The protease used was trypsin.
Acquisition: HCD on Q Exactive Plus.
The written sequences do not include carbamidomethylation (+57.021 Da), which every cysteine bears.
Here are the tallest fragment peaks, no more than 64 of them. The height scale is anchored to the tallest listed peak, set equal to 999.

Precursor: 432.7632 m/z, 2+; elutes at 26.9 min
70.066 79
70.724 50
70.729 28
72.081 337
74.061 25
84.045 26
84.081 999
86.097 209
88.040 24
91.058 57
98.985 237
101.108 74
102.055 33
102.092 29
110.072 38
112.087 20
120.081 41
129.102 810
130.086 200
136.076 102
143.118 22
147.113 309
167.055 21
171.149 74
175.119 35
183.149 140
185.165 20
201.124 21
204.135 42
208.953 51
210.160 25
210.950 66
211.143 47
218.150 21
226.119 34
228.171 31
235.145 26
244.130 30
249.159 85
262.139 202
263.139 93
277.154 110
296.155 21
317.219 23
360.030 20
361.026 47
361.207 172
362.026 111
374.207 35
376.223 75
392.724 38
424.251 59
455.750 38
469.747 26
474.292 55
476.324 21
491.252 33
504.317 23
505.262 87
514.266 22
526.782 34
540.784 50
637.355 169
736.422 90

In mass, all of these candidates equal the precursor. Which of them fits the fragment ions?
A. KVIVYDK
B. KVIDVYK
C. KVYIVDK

C = KVYIVDK. Matched ions (b and y): 5 for A, 4 for B and 8 for C.

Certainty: 99%
Fragment assignments: 147.113 y1, 262.139 y2, 361.207 y3, 474.292 y4, 637.355 y5, 736.422 y6, 228.171 b2, 504.317 b4, 129.102 y1-18, 130.086 y1-17, 244.130 y2-18, 210.160 b2-18, 211.143 b2-17, 374.207 b3-17, 101.108 a1, 476.324 a4, 424.251 precursor-17^2, 376.223 int VYI, 491.252 int YIVD, 72.081 imm. V, 84.081 imm. K-17, 86.097 imm. L/I, 88.040 imm. D, 136.076 imm. Y